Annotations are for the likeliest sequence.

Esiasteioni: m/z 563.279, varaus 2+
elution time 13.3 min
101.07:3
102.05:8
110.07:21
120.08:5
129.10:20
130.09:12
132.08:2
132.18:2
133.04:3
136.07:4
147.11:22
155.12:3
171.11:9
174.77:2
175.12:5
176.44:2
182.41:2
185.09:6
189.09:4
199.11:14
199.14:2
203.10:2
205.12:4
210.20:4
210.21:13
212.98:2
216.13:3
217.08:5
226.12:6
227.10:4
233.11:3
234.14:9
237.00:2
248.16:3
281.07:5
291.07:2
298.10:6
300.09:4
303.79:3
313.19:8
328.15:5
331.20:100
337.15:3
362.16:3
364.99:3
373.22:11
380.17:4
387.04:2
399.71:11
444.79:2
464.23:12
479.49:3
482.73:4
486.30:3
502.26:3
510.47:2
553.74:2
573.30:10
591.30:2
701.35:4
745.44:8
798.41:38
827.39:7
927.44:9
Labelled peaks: 175.12: y1 +R, 373.22: y3 +PT, 502.26: y4 +E, 573.30: y5 +A, 701.35: y6 +Q, 798.41: y7 +P, 399.71: y7++, 927.44: y8 +E, 199.11: b2 +TP, 328.15: b3 +E, 171.11: a2, 101.07: imm. Q, 102.05: imm. E
Call: TPEPQAEPTR
P(correct): 99%
PTMs: none; Calculated monoisotopic mass: 1124.5462 Da; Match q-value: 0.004; Protein match: Band 4.1-like protein 1 (LOC116288924, A0A6P8HGD4); Residues: 658-667; Neutral mass: 1124.543 Da; Specificity: one end was not made by the enzyme; Residues the ladder does not order: T1-P2, P8-T9

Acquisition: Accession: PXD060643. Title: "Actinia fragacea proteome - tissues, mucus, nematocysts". The sample is from Actinia fragacea. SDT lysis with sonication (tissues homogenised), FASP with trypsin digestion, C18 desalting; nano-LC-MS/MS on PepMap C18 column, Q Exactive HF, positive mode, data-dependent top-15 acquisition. Sample conditions: extract: SDT buffer protein extract, trypsin digest. The digesting enzyme was trypsin. Mass spectrometer Q Exactive HF, fragmentation HCD.